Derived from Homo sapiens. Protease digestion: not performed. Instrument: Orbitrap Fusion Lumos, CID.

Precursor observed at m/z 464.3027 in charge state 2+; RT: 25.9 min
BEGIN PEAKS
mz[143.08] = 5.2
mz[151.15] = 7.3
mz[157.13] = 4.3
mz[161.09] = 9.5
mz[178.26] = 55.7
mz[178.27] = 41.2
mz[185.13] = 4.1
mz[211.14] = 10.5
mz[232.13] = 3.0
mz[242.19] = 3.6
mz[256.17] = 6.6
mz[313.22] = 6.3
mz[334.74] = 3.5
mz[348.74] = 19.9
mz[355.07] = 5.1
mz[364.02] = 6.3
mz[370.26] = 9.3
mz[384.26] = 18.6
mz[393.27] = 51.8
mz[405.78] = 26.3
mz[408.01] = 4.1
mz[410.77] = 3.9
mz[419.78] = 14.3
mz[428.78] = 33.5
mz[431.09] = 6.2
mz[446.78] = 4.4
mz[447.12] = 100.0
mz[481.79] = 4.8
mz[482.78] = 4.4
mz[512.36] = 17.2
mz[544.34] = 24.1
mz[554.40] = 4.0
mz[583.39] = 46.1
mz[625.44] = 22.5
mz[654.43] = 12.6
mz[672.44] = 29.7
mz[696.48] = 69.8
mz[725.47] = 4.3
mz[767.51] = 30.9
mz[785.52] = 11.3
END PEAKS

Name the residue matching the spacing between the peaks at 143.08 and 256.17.
The spacing comes out at 113.09. That corresponds to leucine or isoleucine (L/I), residue mass 113.08.

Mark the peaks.
| m/z | ion |
|---|---|
| 161.09 | y2 |
| 232.13 | y3 |
| 544.34 | y6 |
| 672.44 | y7 |
| 785.52 | y8 |
| 393.27 | y8++ |
| 428.78 | y9++ |
| 143.08 | b2 |
| 256.17 | b3 |
| 384.26 | b4 |
| 512.36 | b5 |
| 583.39 | b6 |
| 696.48 | b7 |
| 348.74 | b7++ |
| 767.51 | b8 |
| 419.78 | b9++ |
| 410.77 | b9-H2O++ |
| 157.13 | int(AL-CO) |
| 185.13 | int(AL) |
| 242.19 | int(LK) |
| 313.22 | int(ALK) |

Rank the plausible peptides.
AALKKALAAA 99%

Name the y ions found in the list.
y2, y3, y6, y7, y8 and y9.

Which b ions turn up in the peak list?
b2, b3, b4, b5, b6, b7, b8 and b9.

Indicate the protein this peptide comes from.
Histone H1.4 (H1-4, P10412), residues 60 to 69 (shared; other genes: 3).

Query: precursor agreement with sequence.
-0.5 ppm, based on a calculated m/z of 464.3029.